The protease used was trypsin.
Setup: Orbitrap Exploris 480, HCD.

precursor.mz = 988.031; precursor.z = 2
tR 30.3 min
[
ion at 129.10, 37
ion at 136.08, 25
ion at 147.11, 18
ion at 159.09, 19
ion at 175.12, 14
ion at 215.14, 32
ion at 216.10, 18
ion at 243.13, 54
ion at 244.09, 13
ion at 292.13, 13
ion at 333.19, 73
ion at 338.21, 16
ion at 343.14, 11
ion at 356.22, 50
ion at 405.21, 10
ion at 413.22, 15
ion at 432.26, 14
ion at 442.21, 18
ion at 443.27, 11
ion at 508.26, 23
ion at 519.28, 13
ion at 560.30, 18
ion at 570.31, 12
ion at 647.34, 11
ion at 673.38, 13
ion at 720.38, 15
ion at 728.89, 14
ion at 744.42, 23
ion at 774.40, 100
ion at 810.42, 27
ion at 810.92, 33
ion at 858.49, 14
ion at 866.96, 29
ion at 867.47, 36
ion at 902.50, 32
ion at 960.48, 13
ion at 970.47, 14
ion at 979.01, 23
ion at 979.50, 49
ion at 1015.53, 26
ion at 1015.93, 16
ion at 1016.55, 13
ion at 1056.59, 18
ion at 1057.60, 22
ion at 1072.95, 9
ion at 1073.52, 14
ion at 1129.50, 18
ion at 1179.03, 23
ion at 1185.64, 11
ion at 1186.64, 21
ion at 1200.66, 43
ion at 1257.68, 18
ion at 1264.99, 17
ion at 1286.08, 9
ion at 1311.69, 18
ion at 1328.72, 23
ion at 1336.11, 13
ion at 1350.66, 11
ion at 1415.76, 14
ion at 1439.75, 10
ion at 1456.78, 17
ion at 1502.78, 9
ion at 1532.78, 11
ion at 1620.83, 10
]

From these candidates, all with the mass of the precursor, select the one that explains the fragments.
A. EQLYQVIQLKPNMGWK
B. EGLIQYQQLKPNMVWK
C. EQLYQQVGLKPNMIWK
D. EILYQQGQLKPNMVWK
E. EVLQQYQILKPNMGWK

It is D, EILYQQGQLKPNMVWK.

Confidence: 99%
Fragment assignments:
| m/z | ion |
|---|---|
| 147.11 | y1 |
| 333.19 | y2 |
| 432.26 | y3 |
| 774.40 | y6 |
| 902.50 | y7 |
| 1200.66 | y10 |
| 1328.72 | y11 |
| 1456.78 | y12 |
| 728.89 | y12^2+ |
| 810.42 | y13^2+ |
| 866.96 | y14^2+ |
| 243.13 | b2 |
| 356.22 | b3 |
| 519.28 | b4 |
| 647.34 | b5 |
| 960.48 | b8 |
| 129.10 | y1-H2O |
| 1311.69 | y11-NH3 |
| 1439.75 | y12-NH3 |
| 720.38 | y12-NH3^2+ |
| 338.21 | b3-H2O |
| 215.14 | a2 |
| 292.13 | int YQ |
| 343.14 | int PNM |
| 405.21 | int LYQ |
| 442.21 | int PNMV |
| 136.08 | immonium Y |
| 159.09 | immonium W |
| 810.92 | y13^2+ M+1 |
| 867.47 | y14^2+ M+1 |